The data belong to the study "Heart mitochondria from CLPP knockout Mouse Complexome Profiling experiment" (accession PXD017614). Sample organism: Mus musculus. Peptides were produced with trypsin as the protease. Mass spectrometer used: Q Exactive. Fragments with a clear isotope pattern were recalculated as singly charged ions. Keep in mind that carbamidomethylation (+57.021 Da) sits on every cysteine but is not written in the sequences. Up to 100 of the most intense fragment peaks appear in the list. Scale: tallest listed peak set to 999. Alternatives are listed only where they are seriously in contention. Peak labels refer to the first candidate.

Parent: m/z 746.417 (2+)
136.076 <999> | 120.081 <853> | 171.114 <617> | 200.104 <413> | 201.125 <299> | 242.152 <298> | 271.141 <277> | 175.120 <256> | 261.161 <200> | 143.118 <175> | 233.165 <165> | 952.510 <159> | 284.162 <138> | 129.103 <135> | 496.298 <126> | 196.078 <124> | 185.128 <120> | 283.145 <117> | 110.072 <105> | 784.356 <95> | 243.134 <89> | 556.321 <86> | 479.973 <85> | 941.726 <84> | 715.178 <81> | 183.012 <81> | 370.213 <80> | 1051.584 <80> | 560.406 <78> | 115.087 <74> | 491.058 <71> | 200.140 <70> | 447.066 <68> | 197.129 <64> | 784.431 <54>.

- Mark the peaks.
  {"171.114": "b2", "242.152": "b3", "271.141": "int(AAQ)", "175.120": "y1", "143.118": "a2", "952.510": "y8", "496.298": "y4", "110.072": "imm(H)", "370.213": "b4", "1051.584": "y9"}

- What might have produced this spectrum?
  VAAQAVEDVLHIAR (confident, 99%)

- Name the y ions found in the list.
  y1, y4, y8 and y9.

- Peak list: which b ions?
  b2, b3 and b4.

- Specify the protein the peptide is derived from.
  NAD kinase 2, mitochondrial (Nadk2, Q8C5H8), residues 336 to 349.